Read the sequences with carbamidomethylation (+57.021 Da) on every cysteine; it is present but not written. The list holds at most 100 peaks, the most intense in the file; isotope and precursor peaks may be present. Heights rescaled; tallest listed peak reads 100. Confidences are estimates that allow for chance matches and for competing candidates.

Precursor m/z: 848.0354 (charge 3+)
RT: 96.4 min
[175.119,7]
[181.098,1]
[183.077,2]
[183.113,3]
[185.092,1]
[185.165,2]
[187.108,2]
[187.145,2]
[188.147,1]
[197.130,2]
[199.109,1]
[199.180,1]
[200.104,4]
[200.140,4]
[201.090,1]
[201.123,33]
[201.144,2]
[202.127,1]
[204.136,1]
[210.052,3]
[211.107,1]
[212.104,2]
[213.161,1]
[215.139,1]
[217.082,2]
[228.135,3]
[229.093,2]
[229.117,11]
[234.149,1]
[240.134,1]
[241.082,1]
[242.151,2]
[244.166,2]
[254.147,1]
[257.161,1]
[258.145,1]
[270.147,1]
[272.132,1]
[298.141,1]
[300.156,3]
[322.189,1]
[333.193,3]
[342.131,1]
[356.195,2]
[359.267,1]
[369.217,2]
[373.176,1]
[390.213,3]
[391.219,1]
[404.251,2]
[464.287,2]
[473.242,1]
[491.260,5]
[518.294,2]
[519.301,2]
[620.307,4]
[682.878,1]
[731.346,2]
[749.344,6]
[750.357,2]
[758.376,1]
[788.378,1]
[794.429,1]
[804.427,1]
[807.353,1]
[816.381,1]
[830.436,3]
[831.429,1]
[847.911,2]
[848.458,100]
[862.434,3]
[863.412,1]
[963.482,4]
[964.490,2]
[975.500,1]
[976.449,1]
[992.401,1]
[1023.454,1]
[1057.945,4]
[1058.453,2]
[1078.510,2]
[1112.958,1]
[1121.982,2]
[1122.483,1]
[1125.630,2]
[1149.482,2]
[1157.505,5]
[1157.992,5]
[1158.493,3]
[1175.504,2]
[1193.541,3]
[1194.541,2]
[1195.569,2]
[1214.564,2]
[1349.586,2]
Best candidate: DIAQYNRDDEEDDTLEETGWK (0.99)
PTMs: none | Elemental formula: C106H156N28O45 | Theoretical neutral mass: 2541.0779 Da | Share of listed intensity explained: 37% | Cleavages seen: 13 of 20 | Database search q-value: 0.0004 | Source protein: Transmembrane 9 superfamily member (CELE_ZK858.6, B3WFW5) | Species: Caenorhabditis elegans | Observed mass: 2541.084 Da | Order not fixed by the main ion series: D1-I2, Y5-D8, D9-E11, W20-K21
Peak annotations: internal-TL-CO = 187.145; internal-TL-H2O = 197.130; internal-AQ = 200.104; a2 = 201.123; a2 isotope = 202.127; b2-H2O = 211.107; internal-TL = 215.139; internal-DT = 217.082; b2 = 229.117; b3 = 300.156; y2 = 333.193; y3 = 390.213; y3 isotope = 391.219; y4-H2O = 473.242; y4 = 491.260; y5 = 620.307; y6-H2O = 731.346; y6 = 749.344; y7 = 862.434; y8 = 963.482; y8 isotope = 964.490; b8 = 976.449; y17 2+ = 1057.945; y17 2+ isotope = 1058.453; y9 = 1078.510; y18-H2O 2+ = 1112.958; y18 2+ = 1121.982; y18 2+ isotope = 1122.483; y19 2+ = 1157.505; y10-H2O = 1175.504; y10 = 1193.541; y10 isotope = 1194.541; b11 = 1349.586

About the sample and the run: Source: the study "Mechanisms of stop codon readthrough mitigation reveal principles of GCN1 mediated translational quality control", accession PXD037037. The study covers Caenorhabditis elegans and Homo sapiens. For digestion, trypsin was used. Instrument and fragmentation method: Q Exactive HF, HCD.